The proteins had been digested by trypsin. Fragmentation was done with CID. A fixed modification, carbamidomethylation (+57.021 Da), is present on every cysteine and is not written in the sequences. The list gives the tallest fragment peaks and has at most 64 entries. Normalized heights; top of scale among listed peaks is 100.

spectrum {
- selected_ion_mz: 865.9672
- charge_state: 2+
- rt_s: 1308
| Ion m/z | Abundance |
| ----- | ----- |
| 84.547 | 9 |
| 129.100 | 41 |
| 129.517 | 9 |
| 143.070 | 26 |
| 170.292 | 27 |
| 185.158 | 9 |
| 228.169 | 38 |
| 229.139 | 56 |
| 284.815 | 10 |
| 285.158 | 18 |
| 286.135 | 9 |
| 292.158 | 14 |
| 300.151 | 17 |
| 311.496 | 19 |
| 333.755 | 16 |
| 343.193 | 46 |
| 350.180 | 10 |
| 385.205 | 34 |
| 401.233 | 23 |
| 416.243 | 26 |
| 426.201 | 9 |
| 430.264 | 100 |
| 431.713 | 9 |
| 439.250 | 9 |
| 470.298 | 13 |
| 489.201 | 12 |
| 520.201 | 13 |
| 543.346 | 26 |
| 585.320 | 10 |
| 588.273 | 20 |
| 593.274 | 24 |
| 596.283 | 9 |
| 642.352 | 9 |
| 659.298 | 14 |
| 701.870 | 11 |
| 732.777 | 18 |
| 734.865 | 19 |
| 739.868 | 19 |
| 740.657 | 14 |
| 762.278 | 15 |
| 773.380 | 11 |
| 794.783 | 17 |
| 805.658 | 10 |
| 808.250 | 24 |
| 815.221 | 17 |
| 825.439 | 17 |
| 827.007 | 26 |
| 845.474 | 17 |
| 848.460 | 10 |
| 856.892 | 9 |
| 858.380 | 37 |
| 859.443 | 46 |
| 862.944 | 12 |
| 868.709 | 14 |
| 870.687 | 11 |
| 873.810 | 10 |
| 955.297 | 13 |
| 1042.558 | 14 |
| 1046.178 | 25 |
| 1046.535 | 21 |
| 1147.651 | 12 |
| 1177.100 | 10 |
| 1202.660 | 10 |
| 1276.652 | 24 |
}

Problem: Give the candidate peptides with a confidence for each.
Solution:
* VKDLEGMISSQIPSVK: secure

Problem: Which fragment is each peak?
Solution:
129.100,y1-H2O
228.169,b2
300.151,LEG internal
343.193,b3
430.264,y4
439.250,b4-NH3
543.346,y5
585.320,b5
734.865,b14-NH3++
773.380,b7
845.474,y8

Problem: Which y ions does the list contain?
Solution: y4, y5 and y8.

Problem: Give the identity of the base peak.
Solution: The ion y4 gives the peak at m/z 430.264; it corresponds to the last 4 residues (PSVK), charge 1+.

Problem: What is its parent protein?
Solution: Transmembrane and coiled-coil domains 2 (TMCO2, A0A3Q2IA66), residues 139 to 154.